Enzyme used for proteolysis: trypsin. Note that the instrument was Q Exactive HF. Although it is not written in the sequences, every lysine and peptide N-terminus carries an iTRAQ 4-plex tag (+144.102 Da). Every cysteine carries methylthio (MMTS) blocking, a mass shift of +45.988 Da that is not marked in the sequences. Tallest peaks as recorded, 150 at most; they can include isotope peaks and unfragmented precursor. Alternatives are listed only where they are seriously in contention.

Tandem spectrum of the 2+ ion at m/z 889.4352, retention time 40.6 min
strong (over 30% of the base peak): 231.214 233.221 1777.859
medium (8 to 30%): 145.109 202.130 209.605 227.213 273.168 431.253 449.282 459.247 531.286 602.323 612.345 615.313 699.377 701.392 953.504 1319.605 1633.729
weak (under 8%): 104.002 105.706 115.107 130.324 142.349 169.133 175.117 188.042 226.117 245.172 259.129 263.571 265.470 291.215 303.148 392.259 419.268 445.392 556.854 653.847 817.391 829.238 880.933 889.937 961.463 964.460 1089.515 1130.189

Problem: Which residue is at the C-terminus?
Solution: It is lysine (K).

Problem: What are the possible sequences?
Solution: GAWTEQFDSYGTK
Chance of being right: 99%
Next best: none found

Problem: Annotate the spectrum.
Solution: 115.107 (reporter) | 145.109 (cleaved tag) | 202.130 (b1) | 245.172 (a2) | 273.168 (b2) | 291.215 (y1) | 392.259 (y2) | 431.253 (a3) | 449.282 (y3) | 459.247 (b3) | 612.345 (y4) | 699.377 (y5) | 817.391 (b6) | 880.933 (p-17^2) | 961.463 (y7) | 964.460 (b7) | 1089.515 (y8) | 1319.605 (y10) | 1777.859 (p)